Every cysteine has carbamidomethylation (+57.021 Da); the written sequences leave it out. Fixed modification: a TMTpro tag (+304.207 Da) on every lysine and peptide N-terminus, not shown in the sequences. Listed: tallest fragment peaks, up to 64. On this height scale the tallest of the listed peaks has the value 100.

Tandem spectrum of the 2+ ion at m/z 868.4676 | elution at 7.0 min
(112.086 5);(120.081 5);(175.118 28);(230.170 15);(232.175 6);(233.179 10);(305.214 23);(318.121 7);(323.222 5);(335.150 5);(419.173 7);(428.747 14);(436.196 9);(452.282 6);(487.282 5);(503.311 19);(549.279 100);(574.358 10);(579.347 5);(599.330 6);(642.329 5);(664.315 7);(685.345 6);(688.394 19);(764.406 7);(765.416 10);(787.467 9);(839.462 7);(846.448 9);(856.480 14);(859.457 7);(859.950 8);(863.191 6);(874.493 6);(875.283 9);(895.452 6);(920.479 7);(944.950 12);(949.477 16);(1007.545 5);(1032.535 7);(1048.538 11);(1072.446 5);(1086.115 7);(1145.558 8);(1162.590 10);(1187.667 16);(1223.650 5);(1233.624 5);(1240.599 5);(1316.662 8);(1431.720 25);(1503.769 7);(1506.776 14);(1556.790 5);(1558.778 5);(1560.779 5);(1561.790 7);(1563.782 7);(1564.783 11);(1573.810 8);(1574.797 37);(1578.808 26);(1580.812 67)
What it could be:
1) PTANVSVVDLTCR (0.99)
Modifications: only the fixed ones | Calculated mass: 1734.9259 Da | Explained intensity: 46% | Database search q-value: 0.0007 | Taxon: Homo sapiens | Measured neutral mass: 1734.921 Da | Termini: one end was not made by the enzyme | Order not fixed by the main ion series: P1-T2
Marked peaks:
(112.086 5) <immonium R-NH3>;(120.081 5) <none>;(175.118 28) <y1>;(230.170 15) <none>;(232.175 6) <none>;(233.179 10) <none>;(305.214 23) <cleaved tag>;(318.121 7) <y2-NH3>;(323.222 5) <none>;(335.150 5) <y2>;(419.173 7) <y3-NH3>;(428.747 14) <none>;(436.196 9) <y3>;(452.282 6) <none>;(487.282 5) <none>;(503.311 19) <b2>;(549.279 100) <y4>;(574.358 10) <b3>;(579.347 5) <none>;(599.330 6) <none>;(642.329 5) <none>;(664.315 7) <y5>;(685.345 6) <none>;(688.394 19) <b4>;(764.406 7) <none>;(765.416 10) <none>;(787.467 9) <b5>;(839.462 7) <none>;(846.448 9) <none>;(856.480 14) <b6-H2O>;(859.457 7) <p-H2O++>;(859.950 8) <p-NH3++>;(863.191 6) <none>;(874.493 6) <b6>;(875.283 9) <none>;(895.452 6) <none>;(920.479 7) <none>;(944.950 12) <none>;(949.477 16) <y8>;(1007.545 5) <none>;(1032.535 7) <none>;(1048.538 11) <y9>;(1072.446 5) <none>;(1086.115 7) <none>;(1145.558 8) <y10-NH3>;(1162.590 10) <y10>;(1187.667 16) <b9>;(1223.650 5) <none>;(1233.624 5) <y11>;(1240.599 5) <none>;(1316.662 8) <y12-H2O>;(1431.720 25) <none>;(1503.769 7) <none>;(1506.776 14) <none>;(1556.790 5) <none>;(1558.778 5) <none>;(1560.779 5) <none>;(1561.790 7) <none>;(1563.782 7) <none>;(1564.783 11) <none>;(1573.810 8) <none>;(1574.797 37) <none>;(1578.808 26) <none>;(1580.812 67) <none>

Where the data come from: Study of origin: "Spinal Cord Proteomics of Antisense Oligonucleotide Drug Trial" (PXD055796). Origin (species): Homo sapiens. Sample conditions: run type: fraction series; material: spinal cord tissue; extract: high-pH reversed-phase peptide fraction; fraction: 86. Proteolysis: trypsin. Fragmentation: HCD; instrument: Orbitrap Astral.